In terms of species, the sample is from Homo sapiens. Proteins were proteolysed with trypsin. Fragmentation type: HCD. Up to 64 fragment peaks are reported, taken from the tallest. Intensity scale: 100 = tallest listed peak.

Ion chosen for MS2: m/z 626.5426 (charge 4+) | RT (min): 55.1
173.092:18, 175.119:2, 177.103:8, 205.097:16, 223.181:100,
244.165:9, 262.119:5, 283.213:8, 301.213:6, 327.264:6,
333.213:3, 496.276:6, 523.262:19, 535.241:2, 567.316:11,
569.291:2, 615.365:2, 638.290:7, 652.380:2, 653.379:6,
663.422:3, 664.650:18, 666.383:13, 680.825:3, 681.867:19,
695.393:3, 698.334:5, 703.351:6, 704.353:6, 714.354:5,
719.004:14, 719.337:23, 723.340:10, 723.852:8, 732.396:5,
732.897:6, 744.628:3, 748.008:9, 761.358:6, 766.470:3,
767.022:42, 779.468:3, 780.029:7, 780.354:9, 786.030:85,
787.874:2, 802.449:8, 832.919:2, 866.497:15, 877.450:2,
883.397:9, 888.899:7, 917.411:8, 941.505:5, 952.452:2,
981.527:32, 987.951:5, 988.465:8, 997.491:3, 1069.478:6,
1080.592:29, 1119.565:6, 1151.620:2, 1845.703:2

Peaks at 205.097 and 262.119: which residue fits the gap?
With a residue mass of 57.021, glycine (G) matches the gap of 57.022.

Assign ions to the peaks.
175.119 y1 +R; 523.262 y5; 638.290 y6 +D; 952.452 y9 +NSL; 723.340 y13²⁺; 664.650 y18³⁺; 719.004 y19³⁺ +Y; 748.008 y20³⁺ +S; 767.022 y21³⁺ +G; 786.030 y22³⁺ +G; 205.097 b2 +FG; 262.119 b3 +G; 987.951 y18-NH3²⁺; 177.103 a2; 719.337 y19³⁺ 13C

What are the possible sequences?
{"FGGSYGGRFESSYRNSLDSFGGR": "99%"}

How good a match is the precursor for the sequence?
The calculated value is m/z 626.5401, and the resulting error is +4.0 ppm.